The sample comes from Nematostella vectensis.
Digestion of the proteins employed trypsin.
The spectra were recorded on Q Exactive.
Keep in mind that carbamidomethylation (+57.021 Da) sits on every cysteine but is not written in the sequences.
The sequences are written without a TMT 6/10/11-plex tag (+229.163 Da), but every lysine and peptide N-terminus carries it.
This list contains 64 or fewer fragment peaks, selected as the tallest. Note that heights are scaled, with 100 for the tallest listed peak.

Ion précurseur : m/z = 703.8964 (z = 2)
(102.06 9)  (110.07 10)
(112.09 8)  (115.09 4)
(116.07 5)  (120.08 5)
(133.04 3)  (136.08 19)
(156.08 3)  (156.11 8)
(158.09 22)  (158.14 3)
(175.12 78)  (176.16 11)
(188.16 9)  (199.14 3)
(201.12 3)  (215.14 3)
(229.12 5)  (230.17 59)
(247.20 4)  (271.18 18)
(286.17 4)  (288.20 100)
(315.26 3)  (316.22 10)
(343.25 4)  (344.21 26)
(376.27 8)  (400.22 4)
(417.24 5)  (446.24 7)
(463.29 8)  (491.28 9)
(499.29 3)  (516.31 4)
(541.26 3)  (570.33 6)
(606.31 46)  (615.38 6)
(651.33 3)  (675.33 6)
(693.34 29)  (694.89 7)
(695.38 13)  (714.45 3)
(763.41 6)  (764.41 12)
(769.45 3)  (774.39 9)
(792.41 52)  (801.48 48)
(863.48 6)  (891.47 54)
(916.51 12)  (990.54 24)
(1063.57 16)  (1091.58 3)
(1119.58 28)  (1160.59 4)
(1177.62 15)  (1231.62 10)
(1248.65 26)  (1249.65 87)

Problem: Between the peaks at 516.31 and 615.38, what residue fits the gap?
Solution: The gap is 99.07, which matches valine (V), residue mass 99.07.

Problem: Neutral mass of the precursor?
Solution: The m/z less the proton mass (1.00728), all multiplied by 2, is 1405.778 Da.

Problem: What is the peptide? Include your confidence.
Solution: NFDSVVVELR [99%]

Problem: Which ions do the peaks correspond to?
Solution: Imm-E = 102.06, Imm-R-NH3 = 112.09, Imm-F = 120.08, y1-NH3 = 158.09, y1 = 175.12, internal VV = 199.14, internal VE-CO = 201.12, internal VE = 229.12, whole tag = 230.17, y2-NH3 = 271.18, internal SVV = 286.17, y2 = 288.20, a1 = 316.22, b1 = 344.21, y3-NH3 = 400.22, y3 = 417.24, a2 = 463.29, b2 = 491.28, y4-NH3 = 499.29, y4 = 516.31, b3 = 606.31, y5 = 615.38, b4-H2O = 675.33, b4 = 693.34, precursor-H2O(2+) = 694.89, precursor-NH3(2+) = 695.38, y6 = 714.45, a5 = 764.41, b5-H2O = 774.39, b5 = 792.41, y7 = 801.48, a6 = 863.48, b6 = 891.47, y8 = 916.51, b7 = 990.54, y9 = 1063.57, a8 = 1091.58, b8 = 1119.58

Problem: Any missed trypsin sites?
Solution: There are none.

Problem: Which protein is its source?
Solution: Small ribosomal subunit protein uS5m (NEMVEDRAFT_v1g199928, A7RP03), residues 151 to 160.